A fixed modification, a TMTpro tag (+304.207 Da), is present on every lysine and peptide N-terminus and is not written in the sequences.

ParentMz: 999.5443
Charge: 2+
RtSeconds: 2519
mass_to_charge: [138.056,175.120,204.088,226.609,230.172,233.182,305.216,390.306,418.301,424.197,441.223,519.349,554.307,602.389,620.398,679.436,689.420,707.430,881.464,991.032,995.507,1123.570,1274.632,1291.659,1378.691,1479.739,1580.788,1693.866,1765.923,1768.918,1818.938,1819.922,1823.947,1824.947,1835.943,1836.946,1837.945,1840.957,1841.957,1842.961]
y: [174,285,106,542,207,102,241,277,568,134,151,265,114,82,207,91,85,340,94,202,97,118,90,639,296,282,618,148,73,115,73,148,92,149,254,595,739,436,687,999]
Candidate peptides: {"LTTSPAQNAQQLHER": "99%"}
Error: +6.3 ppm
Intensity explained: 48%
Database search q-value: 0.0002
From protein: Engulfment and cell motility protein 1 (Elmo1, Q8BPU7)
Protein positions: 77-91
Neutral mass: 1997.074 Da
Matched peaks:
| m/z | ion |
|---|---|
| 175.120 | y1 +R |
| 441.223 | y3 +HE |
| 554.307 | y4 +L |
| 881.464 | y7 +AQQ |
| 995.507 | y8 +N |
| 1123.570 | y9 +Q |
| 1291.659 | y11 +PA |
| 1378.691 | y12 +S |
| 1479.739 | y13 +T |
| 1580.788 | y14 +T |
| 418.301 | b1 +L |
| 519.349 | b2 +T |
| 620.398 | b3 +T |
| 707.430 | b4 +S |
| 424.197 | y3-NH3 |
| 1274.632 | y11-NH3 |
| 602.389 | b3-H2O |
| 689.420 | b4-H2O |
| 390.306 | a1 |
| 679.436 | a4 |
| 991.032 | precursor-NH3^2 |
| 305.216 | whole tag |

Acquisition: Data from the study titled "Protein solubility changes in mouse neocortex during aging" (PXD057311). This one is from Mus musculus. Sample conditions: run type: fraction series; material: neocortex; fraction: basic pH fraction 64. Protein cleavage by trypsin. The mass spectrometer used was Orbitrap Exploris 480, with HCD as the fragmentation method.